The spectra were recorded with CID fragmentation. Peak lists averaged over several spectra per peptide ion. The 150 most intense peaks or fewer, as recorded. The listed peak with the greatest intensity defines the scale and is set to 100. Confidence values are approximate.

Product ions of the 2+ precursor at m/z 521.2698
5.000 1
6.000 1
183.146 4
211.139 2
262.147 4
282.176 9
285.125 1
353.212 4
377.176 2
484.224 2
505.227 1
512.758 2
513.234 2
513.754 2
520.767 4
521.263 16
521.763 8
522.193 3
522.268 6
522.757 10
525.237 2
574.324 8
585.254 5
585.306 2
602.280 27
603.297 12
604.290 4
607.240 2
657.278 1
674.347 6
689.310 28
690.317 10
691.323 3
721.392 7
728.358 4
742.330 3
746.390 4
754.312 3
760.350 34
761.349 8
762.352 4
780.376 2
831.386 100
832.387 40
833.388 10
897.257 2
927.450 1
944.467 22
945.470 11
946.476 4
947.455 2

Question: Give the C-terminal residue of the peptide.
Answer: Arginine [R].

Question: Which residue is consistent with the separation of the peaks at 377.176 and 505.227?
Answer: That is a gap of 128.051, so it matches glutamine (Q) (residue mass 128.059).

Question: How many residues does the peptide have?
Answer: It contains 10 residues.

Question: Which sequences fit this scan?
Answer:
1. PIAASPQDSR | almost certain, 99%

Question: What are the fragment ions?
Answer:
| m/z | ion |
|---|---|
| 183.15 | a2 |
| 211.14 | b2 |
| 262.15 | y2 |
| 282.18 | b3 |
| 353.21 | b4 |
| 377.18 | y3 |
| 505.23 | y4 |
| 512.76 | parent-NH3++ |
| 521.26 | parent++ |
| 521.76 | parent++ iso1 |
| 522.27 | parent++ iso2 |
| 585.25 | y5-NH3 |
| 602.28 | y5 |
| 689.31 | y6 |
| 690.32 | y6 iso1 |
| 691.32 | y6 iso2 |
| 742.33 | y7-H2O |
| 760.35 | y7 |
| 761.35 | y7 iso1 |
| 762.35 | y7 iso2 |
| 780.38 | b8 |
| 831.39 | y8 |
| 832.39 | y8 iso1 |
| 833.39 | y8 iso2 |
| 927.45 | y9-NH3 |
| 944.47 | y9 |
| 945.47 | y9 iso1 |
| 946.48 | y9 iso2 |

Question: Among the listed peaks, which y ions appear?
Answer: y2, y3, y4, y5, y6, y7, y8 and y9.

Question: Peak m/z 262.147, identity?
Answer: The signal at m/z 262.147 corresponds to y2, namely the last 2 residues (SR), charge 1+.

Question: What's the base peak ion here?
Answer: m/z: 831.386 | Ion: y8 | Description: the last 8 residues (AASPQDSR), charge 1+